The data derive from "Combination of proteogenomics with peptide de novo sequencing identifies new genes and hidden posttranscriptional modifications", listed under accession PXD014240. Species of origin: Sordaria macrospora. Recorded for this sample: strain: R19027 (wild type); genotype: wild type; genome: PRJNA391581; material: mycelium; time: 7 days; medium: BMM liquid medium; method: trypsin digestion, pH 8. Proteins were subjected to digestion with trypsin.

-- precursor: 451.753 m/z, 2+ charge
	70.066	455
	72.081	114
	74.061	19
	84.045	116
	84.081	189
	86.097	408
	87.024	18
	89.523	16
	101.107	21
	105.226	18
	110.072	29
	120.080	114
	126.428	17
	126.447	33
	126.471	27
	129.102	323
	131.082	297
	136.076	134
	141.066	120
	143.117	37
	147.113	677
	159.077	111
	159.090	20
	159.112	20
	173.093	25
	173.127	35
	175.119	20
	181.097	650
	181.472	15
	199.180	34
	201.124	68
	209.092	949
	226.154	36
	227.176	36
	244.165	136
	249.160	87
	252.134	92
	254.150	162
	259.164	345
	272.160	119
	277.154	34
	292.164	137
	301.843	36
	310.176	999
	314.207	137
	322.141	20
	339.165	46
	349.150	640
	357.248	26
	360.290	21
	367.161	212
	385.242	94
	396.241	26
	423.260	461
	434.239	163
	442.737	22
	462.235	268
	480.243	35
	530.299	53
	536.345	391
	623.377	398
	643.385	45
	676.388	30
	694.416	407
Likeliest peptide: (-17.03)-QPASLLYK
ID confidence: confident
Competing matches: none
PTMs: cyclisation to pyroglutamate on the N-terminus
Molecular formula: C43H67N9O12
Calculated mass: 901.4909 Da
Bond coverage: 7 of 7
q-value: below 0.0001
Measured neutral mass: 901.491 Da
Stretches of unproven order: none
Peak labels: imm. P = 70.07; a1 = 84.05; imm. K-NH3 = 84.08; imm. L/I = 86.10; imm. K = 101.11; y1-H2O = 129.10; int AS-CO = 131.08; imm. Y = 136.08; int AS-H2O = 141.07; y1 = 147.11; int AS = 159.08; int SL-CO = 173.13; a2 = 181.10; int LL-CO = 199.18; int SL = 201.12; b2 = 209.09; int LL = 227.18; int LY-CO = 249.16; a3 = 252.13; int ASL-H2O = 254.15; int ASL = 272.16; int LY = 277.15; y2-H2O = 292.16; y2 = 310.18; int SLL = 314.21; a4 = 339.17; b4-H2O = 349.15; b4 = 367.16; int ASLL = 385.24; y7(2+) = 396.24; y3 = 423.26; b5-H2O = 462.24; b5 = 480.24; y4 = 536.35; y5 = 623.38; y6 = 694.42